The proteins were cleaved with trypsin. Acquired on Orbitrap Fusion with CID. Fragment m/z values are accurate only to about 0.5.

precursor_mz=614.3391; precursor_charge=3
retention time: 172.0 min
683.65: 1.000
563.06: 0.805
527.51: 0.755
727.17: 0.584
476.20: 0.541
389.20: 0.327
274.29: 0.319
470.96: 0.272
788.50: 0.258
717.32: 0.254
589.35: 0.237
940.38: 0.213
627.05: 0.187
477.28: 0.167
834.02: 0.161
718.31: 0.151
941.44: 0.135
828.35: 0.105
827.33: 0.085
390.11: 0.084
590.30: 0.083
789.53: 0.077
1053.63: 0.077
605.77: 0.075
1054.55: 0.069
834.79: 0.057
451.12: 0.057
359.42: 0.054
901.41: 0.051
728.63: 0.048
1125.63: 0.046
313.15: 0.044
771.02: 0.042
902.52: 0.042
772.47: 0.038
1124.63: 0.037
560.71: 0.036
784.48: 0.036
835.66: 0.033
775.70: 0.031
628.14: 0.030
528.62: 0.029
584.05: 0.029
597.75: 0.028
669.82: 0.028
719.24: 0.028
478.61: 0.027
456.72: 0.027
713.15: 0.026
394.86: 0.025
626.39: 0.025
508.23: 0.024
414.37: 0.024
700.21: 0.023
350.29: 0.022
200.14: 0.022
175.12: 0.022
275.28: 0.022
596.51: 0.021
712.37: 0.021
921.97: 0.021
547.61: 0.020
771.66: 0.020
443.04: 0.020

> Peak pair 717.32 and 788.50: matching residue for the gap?
The spacing comes out at 71.18. That corresponds to alanine (A), residue mass 71.04.

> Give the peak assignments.
y1 +R = 175.12, y2 +V = 274.29, y3 +D = 389.20, y4 +S = 476.20, y5 +I = 589.35, y6 +Q = 717.32, y7 +A = 788.50, y7 2+ = 394.86, y8 +L = 901.41, b4 = 712.37, b5 +D = 827.33, b6 +I = 940.38, b6 2+ = 470.96, b7 +L = 1053.63, b7 2+ = 527.51, b8 +A = 1124.63, b8 2+ = 563.06, b9 2+ +Q = 627.05, b10 2+ +I = 683.65, b11 2+ +S = 727.17, b12 2+ +D = 784.48, b13 2+ +V = 834.02, y3 M+1 = 390.11, y4 M+1 = 477.28, y5 M+1 = 590.30, y6 M+1 = 718.31, y7 M+1 = 789.53, b6 M+1 = 941.44

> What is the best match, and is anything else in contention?
(tmt)-TFFSDILAQISDVR
P(correct): 99%

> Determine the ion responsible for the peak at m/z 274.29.
m/z 274.29 represents y2, namely the last 2 residues (VR), charge 1+.

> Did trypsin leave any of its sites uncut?
Zero.

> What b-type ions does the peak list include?
b4, b5, b6, b7, b8, b9, b10, b11, b12 and b13.

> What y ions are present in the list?
y1, y2, y3, y4, y5, y6, y7 and y8.